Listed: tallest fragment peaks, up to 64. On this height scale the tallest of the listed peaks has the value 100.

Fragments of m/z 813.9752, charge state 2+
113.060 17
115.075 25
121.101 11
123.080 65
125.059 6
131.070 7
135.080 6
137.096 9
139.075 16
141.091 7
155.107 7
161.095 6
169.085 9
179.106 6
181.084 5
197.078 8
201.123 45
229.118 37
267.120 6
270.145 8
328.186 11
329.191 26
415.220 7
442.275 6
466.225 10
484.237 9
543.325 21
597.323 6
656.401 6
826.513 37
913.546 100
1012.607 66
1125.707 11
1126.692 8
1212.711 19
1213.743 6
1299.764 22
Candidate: DIVSSLVSGLLTIGPR [99%]
Theoretical neutral mass: 1625.9352 Da | Precursor mass error: +0.4 ppm | Matched intensity: 63% | Bonds covered: 11 of 15 | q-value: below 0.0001 | Organism: Chlamydomonas reinhardtii | Measured neutral mass: 1625.936 Da
Fragment assignments:
| m/z | ion |
|---|---|
| 201.123 | a2 |
| 229.118 | b2 |
| 328.186 | b3 |
| 329.191 | y3 |
| 415.220 | b4 |
| 442.275 | y4 |
| 484.237 | b5-H2O |
| 543.325 | y5 |
| 597.323 | b6-H2O |
| 656.401 | y6 |
| 826.513 | y8 |
| 913.546 | y9 |
| 1012.607 | y10 |
| 1125.707 | y11 |
| 1212.711 | y12 |
| 1299.764 | y13 |

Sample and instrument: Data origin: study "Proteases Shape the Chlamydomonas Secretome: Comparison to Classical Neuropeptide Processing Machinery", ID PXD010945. The sample originates from Chlamydomonas reinhardtii. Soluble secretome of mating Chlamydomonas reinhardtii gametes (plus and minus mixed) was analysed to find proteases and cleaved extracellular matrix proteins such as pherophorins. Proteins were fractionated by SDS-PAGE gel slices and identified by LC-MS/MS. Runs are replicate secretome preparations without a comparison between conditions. Recorded for this sample: material: soluble secretome of mating gametes; extract: SDS-PAGE gel slice, tryptic digest. Cleavage enzyme: trypsin. Recorded on Orbitrap Fusion.